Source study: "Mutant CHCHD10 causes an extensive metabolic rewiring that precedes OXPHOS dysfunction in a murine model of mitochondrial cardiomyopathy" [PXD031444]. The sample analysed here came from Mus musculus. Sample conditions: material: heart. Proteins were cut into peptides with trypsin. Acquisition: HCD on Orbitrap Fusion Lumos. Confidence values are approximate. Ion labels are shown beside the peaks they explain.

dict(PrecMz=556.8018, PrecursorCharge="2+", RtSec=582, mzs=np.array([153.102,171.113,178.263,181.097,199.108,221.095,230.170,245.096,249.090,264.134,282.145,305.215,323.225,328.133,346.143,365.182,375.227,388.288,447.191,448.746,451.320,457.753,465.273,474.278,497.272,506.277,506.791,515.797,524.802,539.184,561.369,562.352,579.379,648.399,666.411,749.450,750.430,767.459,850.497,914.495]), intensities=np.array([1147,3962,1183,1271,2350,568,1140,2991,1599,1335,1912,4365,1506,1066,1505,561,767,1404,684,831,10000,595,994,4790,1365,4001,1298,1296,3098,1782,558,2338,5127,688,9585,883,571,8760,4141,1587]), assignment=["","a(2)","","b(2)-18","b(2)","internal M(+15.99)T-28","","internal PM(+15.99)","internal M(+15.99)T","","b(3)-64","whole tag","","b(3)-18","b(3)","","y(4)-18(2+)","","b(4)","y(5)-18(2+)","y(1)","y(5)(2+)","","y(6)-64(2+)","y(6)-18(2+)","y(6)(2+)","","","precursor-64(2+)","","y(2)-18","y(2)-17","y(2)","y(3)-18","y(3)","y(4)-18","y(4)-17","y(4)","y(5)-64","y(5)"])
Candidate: TPM(+15.99)TSQK(+304.21)
Match probability: 99%
Chemical formula: C40[13C]7H82N10[15N]2O16S
Calculated mass: 1111.5868 Da
Precursor mass error: +2.0 ppm
Matched intensity: 86%
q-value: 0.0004
Protein match: Hydroxyacyl-coenzyme A dehydrogenase, mitochondrial (Hadh, Q61425)
Protein positions: 186-192
Species: Mus musculus